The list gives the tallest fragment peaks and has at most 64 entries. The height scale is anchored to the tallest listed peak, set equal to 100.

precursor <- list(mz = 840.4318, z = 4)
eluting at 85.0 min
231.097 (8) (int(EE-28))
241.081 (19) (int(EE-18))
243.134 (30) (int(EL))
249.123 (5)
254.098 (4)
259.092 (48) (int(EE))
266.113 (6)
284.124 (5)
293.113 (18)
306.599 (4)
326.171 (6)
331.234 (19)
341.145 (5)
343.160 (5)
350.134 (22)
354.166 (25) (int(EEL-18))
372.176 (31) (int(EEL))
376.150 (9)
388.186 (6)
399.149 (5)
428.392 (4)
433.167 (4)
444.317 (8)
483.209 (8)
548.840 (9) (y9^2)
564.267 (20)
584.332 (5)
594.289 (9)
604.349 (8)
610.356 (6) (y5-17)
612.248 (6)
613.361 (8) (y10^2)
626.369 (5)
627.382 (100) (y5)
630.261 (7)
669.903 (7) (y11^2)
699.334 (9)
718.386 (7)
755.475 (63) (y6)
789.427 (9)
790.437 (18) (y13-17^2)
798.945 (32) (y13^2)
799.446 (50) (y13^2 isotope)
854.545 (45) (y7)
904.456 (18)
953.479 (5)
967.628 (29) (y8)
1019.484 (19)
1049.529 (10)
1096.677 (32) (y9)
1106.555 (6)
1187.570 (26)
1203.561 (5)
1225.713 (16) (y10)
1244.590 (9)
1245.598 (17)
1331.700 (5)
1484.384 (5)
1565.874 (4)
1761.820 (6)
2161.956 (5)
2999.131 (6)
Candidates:
#1 VESVM(+15.99)NDVDVSSQLSREELEELVKPLLER | 90%
PTMs: oxidation on M5
Mass error: +0.2 ppm
Explained intensity: 61%
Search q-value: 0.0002
Organism: Saccharomyces cerevisiae
Termini: one end was not made by the enzyme
Stretches of unproven order: V1-R16, P25-R29

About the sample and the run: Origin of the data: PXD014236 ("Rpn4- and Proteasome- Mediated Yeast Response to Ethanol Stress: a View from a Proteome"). The origin of the sample is Saccharomyces cerevisiae. Baker's yeast strains (wild type, RPN4 deletion, and reduced-proteasome PRE1 promoter mutant) were exposed briefly to ethanol. The proteomes were compared to see how the ubiquitin-proteasome system and Rpn4 shape the ethanol stress response. Conditions of this sample: medium: YPD. Protease: trypsin. The measurements were made on Q Exactive HF.